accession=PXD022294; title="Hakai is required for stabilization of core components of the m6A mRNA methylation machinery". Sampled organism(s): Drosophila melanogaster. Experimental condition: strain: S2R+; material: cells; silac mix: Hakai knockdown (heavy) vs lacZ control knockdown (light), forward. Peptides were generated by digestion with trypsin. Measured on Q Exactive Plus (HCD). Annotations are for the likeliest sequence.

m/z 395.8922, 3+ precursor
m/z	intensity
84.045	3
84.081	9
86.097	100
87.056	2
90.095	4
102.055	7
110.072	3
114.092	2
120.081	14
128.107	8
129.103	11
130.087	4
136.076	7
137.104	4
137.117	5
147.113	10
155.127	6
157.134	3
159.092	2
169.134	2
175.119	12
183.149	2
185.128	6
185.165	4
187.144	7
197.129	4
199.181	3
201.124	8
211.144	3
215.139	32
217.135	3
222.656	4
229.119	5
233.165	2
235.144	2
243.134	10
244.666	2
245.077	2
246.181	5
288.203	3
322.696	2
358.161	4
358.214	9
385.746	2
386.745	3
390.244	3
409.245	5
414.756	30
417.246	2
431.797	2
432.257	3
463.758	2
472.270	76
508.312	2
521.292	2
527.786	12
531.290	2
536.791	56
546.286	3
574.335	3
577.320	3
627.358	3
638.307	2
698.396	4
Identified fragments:
175.119 y1 +R
222.656 y3^2+ +IR
322.696 y5^2+ +AE
358.214 y6^2+ +A
414.756 y7^2+ +L
472.270 y8^2+ +D
536.791 y9^2+ +E
243.134 b2 +LE
358.161 b3 +D
627.358 y5-NH3
698.396 y6-NH3
463.758 y8-NH3^2+
527.786 y9-H2O^2+
215.139 a2
157.134 internal-LA-CO
185.128 internal-LA
201.124 internal-DL-CO
229.119 internal-DL
245.077 internal-ED
84.045 imm E-H2O
86.097 imm L/I
102.055 imm E
Proposed sequence: LEDLAAEIRR
Certainty: high, 99%
PTMs: none | Monoisotopic mass: 1184.6513 Da | Precursor error: +2.9 ppm | Share of listed intensity explained: 69% | Cleavages seen: 7 of 9 | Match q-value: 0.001 | Neutral mass: 1184.655 Da